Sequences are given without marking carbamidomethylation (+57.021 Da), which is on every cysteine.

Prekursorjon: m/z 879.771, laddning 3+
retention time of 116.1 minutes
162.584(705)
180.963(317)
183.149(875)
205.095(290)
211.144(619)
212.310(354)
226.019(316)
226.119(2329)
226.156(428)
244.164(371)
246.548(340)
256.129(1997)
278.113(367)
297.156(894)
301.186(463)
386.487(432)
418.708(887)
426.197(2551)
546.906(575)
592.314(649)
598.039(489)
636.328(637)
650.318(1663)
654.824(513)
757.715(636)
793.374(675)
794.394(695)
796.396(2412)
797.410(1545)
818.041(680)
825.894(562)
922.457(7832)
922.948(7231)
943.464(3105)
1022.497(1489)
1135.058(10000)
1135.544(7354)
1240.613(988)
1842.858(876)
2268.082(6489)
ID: SAPLPQAEPPKQESSFFGFGFSGPK, probability 90%
PTMs: none
Share of listed intensity explained: 52%
Cleavages seen: 9 of 24
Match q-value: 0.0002
Neutral mass: 2636.291 Da
Residues the ladder does not order: S1-P3, P5-Q6, A7-E8, P9-F16, G18-F19, G20-S22, P24-K25
Identified fragments: y2 = 244.164 | y3 = 301.186 | y6 = 592.314 | y8 = 796.396 | y9 = 943.464 | y17^2+ = 922.457 | y19^2+ = 1022.497 | y21^2+ = 1135.058 | b3 = 256.129 | b8 = 794.394 | y2-H2O = 226.156 | int PL-CO = 183.149 | int FG = 205.095 | int PL = 211.144 | int PQ = 226.119 | int PQA = 297.156 | int PQAE = 426.197

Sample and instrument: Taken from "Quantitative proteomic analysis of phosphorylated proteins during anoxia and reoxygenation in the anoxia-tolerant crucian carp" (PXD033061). The sample analysed here came from Carassius carassius. Sample conditions: material: brain; extract: phosphopeptides (TiO2 enrichment). Protein cleavage by trypsin. The mass spectrometer used for acquisition was Q Exactive.